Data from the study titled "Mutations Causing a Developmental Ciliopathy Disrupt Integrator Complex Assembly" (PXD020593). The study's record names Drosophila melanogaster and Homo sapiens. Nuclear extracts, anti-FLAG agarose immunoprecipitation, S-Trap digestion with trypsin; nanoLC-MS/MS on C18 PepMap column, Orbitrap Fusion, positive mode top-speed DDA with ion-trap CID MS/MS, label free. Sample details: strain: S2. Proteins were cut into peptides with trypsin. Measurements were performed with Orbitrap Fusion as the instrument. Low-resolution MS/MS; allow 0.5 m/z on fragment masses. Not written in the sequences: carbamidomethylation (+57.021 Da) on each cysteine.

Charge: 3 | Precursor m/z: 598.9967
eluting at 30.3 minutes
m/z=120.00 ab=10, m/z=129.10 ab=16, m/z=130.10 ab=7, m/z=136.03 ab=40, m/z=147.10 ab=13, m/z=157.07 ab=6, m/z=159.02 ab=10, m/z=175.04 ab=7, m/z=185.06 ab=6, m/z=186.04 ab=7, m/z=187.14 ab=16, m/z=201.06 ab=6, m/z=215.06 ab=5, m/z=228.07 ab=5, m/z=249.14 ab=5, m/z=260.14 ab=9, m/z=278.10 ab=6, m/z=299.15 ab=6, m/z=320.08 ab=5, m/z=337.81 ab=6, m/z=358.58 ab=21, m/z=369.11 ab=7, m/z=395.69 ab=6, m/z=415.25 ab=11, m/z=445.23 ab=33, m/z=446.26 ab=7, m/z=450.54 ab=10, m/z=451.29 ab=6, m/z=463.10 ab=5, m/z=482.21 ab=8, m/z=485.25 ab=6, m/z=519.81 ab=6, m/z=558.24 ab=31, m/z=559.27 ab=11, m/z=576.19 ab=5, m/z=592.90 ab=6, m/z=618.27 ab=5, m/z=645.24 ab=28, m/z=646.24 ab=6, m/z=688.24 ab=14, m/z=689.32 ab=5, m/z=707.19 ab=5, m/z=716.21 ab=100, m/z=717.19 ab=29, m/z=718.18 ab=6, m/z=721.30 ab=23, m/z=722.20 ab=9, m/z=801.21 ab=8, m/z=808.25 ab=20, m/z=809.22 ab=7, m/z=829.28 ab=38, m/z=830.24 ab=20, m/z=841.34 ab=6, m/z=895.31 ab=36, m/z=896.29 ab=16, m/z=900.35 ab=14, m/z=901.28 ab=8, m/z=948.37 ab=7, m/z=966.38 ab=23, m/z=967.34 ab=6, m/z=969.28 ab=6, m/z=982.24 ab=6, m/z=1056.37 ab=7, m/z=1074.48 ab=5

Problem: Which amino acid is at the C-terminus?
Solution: That is lysine (K).

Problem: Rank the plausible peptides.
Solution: RPDLYAIASSYIGQLK [very strong]

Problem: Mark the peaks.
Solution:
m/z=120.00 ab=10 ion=?, m/z=129.10 ab=16 ion=a1 or y1-H2O, m/z=130.10 ab=7 ion=?, m/z=136.03 ab=40 ion=imm. Y, m/z=147.10 ab=13 ion=y1, m/z=157.07 ab=6 ion=?, m/z=159.02 ab=10 ion=?, m/z=175.04 ab=7 ion=?, m/z=185.06 ab=6 ion=b3(2+), m/z=186.04 ab=7 ion=?, m/z=187.14 ab=16 ion=?, m/z=201.06 ab=6 ion=?, m/z=215.06 ab=5 ion=?, m/z=228.07 ab=5 ion=?, m/z=249.14 ab=5 ion=?, m/z=260.14 ab=9 ion=y2, m/z=278.10 ab=6 ion=?, m/z=299.15 ab=6 ion=?, m/z=320.08 ab=5 ion=?, m/z=337.81 ab=6 ion=?, m/z=358.58 ab=21 ion=b6(2+), m/z=369.11 ab=7 ion=b3, m/z=395.69 ab=6 ion=?, m/z=415.25 ab=11 ion=b7(2+), m/z=445.23 ab=33 ion=y4, m/z=446.26 ab=7 ion=y4 M+1, m/z=450.54 ab=10 ion=b8(2+), m/z=451.29 ab=6 ion=?, m/z=463.10 ab=5 ion=?, m/z=482.21 ab=8 ion=b4, m/z=485.25 ab=6 ion=?, m/z=519.81 ab=6 ion=?, m/z=558.24 ab=31 ion=y5, m/z=559.27 ab=11 ion=y5 M+1, m/z=576.19 ab=5 ion=?, m/z=592.90 ab=6 ion=?, m/z=618.27 ab=5 ion=?, m/z=645.24 ab=28 ion=b5, m/z=646.24 ab=6 ion=b5 M+1, m/z=688.24 ab=14 ion=a6, m/z=689.32 ab=5 ion=?, m/z=707.19 ab=5 ion=?, m/z=716.21 ab=100 ion=b6, m/z=717.19 ab=29 ion=b6 M+1, m/z=718.18 ab=6 ion=?, m/z=721.30 ab=23 ion=y6, m/z=722.20 ab=9 ion=y6 M+1, m/z=801.21 ab=8 ion=?, m/z=808.25 ab=20 ion=y7, m/z=809.22 ab=7 ion=y7 M+1, m/z=829.28 ab=38 ion=b7, m/z=830.24 ab=20 ion=b7 M+1, m/z=841.34 ab=6 ion=?, m/z=895.31 ab=36 ion=y8, m/z=896.29 ab=16 ion=y8 M+1, m/z=900.35 ab=14 ion=b8, m/z=901.28 ab=8 ion=b8 M+1, m/z=948.37 ab=7 ion=y9-H2O, m/z=966.38 ab=23 ion=y9, m/z=967.34 ab=6 ion=y9 M+1, m/z=969.28 ab=6 ion=?, m/z=982.24 ab=6 ion=?, m/z=1056.37 ab=7 ion=b10-H2O, m/z=1074.48 ab=5 ion=b10